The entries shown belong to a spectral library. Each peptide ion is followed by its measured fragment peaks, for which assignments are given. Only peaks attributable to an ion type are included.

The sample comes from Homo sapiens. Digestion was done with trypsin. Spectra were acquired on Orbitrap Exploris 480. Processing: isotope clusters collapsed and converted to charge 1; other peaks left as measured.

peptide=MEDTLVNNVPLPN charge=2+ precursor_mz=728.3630
197.1283 (4) "int. VP";
212.1040 (5) "y2-H2O+";
213.0870 (8) "y2-NH3+";
215.1400 (4) "int. TL";
230.1136 (100) "y2+";
328.1619 (6) "int. VNN";
376.1143 (5) "b3+";
440.2536 (23) "y4+";
539.3205 (3) "y5+";
590.2532 (4) "b5+";
689.3184 (4) "b6+";
917.3992 (5) "b8+";
999.4461 (4) "b9-NH3+";
1016.4627 (12) "b9+";
1209.5983 (4) "b11-NH3+"
Certainty: very strong, 99%

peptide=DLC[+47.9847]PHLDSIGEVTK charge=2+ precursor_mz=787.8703
129.1021 (2) "y1-H2O+";
147.1126 (3) "y1+";
201.1231 (1) "a2+";
235.1188 (8) "int. PH";
248.1602 (5) "y2+";
347.2289 (2) "y3+";
463.2303 (3) "int. PHLD";
533.2919 (7) "y5+";
614.2253 (2) "b5+";
646.3781 (1) "y6+";
733.4066 (4) "y7+";
848.4379 (5) "y8+";
961.5210 (11) "y9+";
1098.5785 (12) "y10+";
1177.6205 (5) "y11-H2O+";
1195.6310 (100) "y11+";
1346.6249 (7) "y12+";
1574.7277 (4) "p+"
Certainty: strong, 90%

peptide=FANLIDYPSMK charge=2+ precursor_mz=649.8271
120.0807 (100) "immonium F";
129.1023 (11) "y1-H2O+";
136.0762 (20) "immonium Y";
147.1129 (18) "y1+";
191.1182 (27) "a2+";
199.1817 (13) "int. LI-CO";
219.1126 (28) "b2+";
227.1743 (12) "int. LI";
333.1548 (41) "b3+";
462.2371 (55) "y4+";
625.3031 (23) "y5+";
740.3271 (49) "y6+";
853.4078 (45) "y7+";
966.4880 (17) "y8+";
1080.5367 (30) "y9+"
Certainty: very strong, 99%

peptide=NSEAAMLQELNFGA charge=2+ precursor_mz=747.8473
120.0808 (100) "immonium F";
147.0762 (14) "y2+";
202.0823 (22) "b2+";
294.1444 (27) "y3+";
331.1243 (11) "b3+";
371.1898 (11) "int. LQE";
402.1602 (14) "b4+";
473.1964 (17) "b5+";
587.2162 (10) "b6-NH3+";
604.2353 (20) "b6+";
632.3069 (9) "y6-H2O+";
700.3041 (9) "b7-NH3+";
717.3287 (12) "b7+";
974.4260 (23) "b9+"
Certainty: very strong, 99%